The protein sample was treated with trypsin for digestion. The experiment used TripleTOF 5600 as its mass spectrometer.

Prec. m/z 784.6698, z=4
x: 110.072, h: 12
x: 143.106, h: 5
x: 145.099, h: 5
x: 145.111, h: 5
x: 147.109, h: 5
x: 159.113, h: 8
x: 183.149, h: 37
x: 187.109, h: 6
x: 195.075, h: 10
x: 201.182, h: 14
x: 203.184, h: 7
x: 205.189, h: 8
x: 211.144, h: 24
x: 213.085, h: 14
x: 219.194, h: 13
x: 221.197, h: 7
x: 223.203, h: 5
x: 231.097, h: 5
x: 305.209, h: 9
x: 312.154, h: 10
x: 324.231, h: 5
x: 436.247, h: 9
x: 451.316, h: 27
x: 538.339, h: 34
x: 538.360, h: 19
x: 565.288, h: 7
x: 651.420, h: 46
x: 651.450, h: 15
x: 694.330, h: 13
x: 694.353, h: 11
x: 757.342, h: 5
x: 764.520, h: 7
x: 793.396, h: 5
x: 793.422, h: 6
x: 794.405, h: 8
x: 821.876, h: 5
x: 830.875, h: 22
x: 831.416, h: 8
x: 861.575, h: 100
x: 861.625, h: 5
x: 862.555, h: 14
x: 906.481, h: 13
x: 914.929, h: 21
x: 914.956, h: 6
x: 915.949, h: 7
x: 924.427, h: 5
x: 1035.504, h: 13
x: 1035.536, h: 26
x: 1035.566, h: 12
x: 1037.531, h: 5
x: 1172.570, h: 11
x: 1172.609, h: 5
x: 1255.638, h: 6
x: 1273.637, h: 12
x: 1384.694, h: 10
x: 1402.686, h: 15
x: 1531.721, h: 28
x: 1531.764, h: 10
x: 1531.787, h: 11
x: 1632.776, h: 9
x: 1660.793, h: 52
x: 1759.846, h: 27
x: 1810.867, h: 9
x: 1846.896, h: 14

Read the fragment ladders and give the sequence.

The precursor ion (m/z 784.6698, charge 4+) has a neutral mass of 3134.650 Da.

y series, C-terminal end first, starting from the mass of water plus a proton (19.018):
y1 451.316: +432.298 = K(+304.21)
y2 538.360: +87.044 = S
y4 764.520: +226.160 = a gap consistent with L/I + L/I
y5 861.575: +97.055 = P
Whole peptide (MH+) minus the last y ion: 2274.08 = a gap, left open

b series, read from the N-terminus, beginning at a proton (1.007):
b1 436.247: +435.240 = M with the terminal +304.21
b2 565.288: +129.041 = E
b3 694.330: +129.042 = E
b4 793.396: +99.066 = V
b5 906.481: +113.085 = L/I
b6 1035.536: +129.055 = E
b7 1172.609: +137.073 = H
b8 1273.637: +101.028 = T
b9 1402.686: +129.049 = E
b10 1531.721: +129.035 = E
b12 1759.846: +228.125 = a gap that could be D + L/I, or E + V
b13 1846.896: +87.050 = S

Given the precursor mass, the b ion at 1846.896 and the y ion at 861.575 break bonds that are 428.19 apart: a gap, left open

What the steps support is (+304.21)-MEEVLEHTEE<228.125>S<428.19>P<226.160>SK(+304.21); they leave the rest open. Each L may be isoleucine.

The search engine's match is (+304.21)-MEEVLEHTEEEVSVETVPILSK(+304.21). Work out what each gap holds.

The gap of 228.125 is EV, calculated 228.111.
The gap of 428.19 is VETV, calculated 428.227.
The gap of 226.160 is IL, calculated 226.168.
Its calculated mass is 3134.652 Da, and the precursor gives 3134.650.

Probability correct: 0.99
Ions assigned: 110.072 is imm H | 159.113 is int. VS-CO | 183.149 is int. PI-CO | 187.109 is int. VS | 211.144 is int. PI | 213.085 is int. TE-H2O | 231.097 is int. TE | 324.231 is int. PIL | 436.247 is b1+ | 451.316 is y1+ | 538.360 is y2+ | 565.288 is b2+ | 694.330 is b3+ | 764.520 is y4+ | 793.396 is b4+ | 821.876 is b11-H2O++ | 830.875 is b11++ | 861.575 is y5+ | 906.481 is b5+ | 914.929 is b13-H2O++ | 1035.536 is b6+ | 1172.609 is b7+ | 1255.638 is b8-H2O+ | 1273.637 is b8+ | 1384.694 is b9-H2O+ | 1402.686 is b9+ | 1531.721 is b10+ | 1632.776 is a11+ | 1660.793 is b11+ | 1759.846 is b12+ | 1846.896 is b13+